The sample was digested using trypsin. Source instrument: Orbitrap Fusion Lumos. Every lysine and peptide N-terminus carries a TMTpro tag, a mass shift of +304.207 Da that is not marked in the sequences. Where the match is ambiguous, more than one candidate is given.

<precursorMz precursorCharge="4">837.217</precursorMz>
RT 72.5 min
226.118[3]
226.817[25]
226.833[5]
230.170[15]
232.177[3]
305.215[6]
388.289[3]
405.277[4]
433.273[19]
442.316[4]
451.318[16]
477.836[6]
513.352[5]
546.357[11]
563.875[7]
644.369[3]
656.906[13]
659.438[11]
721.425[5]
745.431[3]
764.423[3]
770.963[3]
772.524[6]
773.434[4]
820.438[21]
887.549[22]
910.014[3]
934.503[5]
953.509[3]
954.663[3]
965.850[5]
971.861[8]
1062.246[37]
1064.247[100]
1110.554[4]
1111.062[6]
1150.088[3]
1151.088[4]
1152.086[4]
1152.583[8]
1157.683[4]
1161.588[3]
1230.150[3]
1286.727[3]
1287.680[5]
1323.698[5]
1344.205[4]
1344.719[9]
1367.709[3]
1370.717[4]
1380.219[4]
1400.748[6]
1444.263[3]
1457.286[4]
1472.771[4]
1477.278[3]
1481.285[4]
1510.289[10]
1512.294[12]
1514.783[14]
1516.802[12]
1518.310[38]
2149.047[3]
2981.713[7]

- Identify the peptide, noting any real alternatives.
  QILLDTYYGRDYVEGETAAKK
Chance of being right: 0.99
Close rivals: none found

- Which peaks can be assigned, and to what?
  whole tag 305.215
a1 405.277
b1 433.273
y2^2 442.316
y1 451.318
y3^2 477.836
y4^2 513.352
b2 546.357
y5^2 563.875
y7^2 656.906
b3 659.438
y8^2 721.425
b10^2 764.423
y9^2 770.963
b4 772.524
y16^3 820.438
b5 887.549
y11^2 910.014
y3 954.663
b20^3 965.850
y20^3 971.861
b16^2 1110.554
b16^2 iso1 1111.062
b17-18^2 1152.086
b17-17^2 1152.583
y16^2 1230.150
y17^2 1287.680
y18^2 1344.205
y19^2 1400.748
y20^2 1457.286

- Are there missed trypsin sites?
  2 found, after R10 and K20.

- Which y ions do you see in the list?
  y1, y2, y3, y4, y5, y7, y8, y9, y11, y16, y17, y18, y19 and y20.

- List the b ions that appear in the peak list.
  b1, b2, b3, b4, b5, b10, b16 and b20.